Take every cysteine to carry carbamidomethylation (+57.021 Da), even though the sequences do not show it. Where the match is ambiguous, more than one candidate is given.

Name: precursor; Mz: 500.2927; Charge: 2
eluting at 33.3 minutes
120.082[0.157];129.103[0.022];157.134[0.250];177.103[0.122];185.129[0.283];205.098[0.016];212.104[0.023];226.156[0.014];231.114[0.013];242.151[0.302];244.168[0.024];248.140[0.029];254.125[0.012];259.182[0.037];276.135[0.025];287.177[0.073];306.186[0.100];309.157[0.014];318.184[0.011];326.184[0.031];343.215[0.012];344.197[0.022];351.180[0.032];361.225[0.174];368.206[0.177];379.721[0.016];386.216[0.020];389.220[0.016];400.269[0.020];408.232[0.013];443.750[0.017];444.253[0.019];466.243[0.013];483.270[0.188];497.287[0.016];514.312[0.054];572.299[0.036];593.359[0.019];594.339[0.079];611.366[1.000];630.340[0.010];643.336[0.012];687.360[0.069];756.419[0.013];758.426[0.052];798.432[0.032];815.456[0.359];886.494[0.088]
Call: LAGFPNRPK (confidence 99%)
Elemental formula: C46H74N14O11 | Error: +4.7 ppm | Backbone bonds with an ion: 7 of 8 | Precursor neutral mass: 998.571 Da
Assigned peaks: 611.37 y5; 815.46 y7; 242.15 b3; 185.13 b2; 157.13 a2; 368.21 int. PNR; 361.23 a4; 120.08 imm. F; 177.10 int. GF-CO; 306.19 y5++; 886.49 y8; 594.34 y5-NH3; 514.31 y4; 798.43 y7-NH3; 276.14 int. AGF; 244.17 y2; 212.10 int. PN; 129.10 y1-H2O; 400.27 y3; 444.25 y8++ M+1; 443.75 y8++; 379.72 y6++; 389.22 b4; 497.29 y4-NH3; 205.10 int. GF; 226.16 y2-H2O; 756.42 b7; 408.23 y7++

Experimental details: The origin of the sample is Homo sapiens. Fragmentation mode: HCD.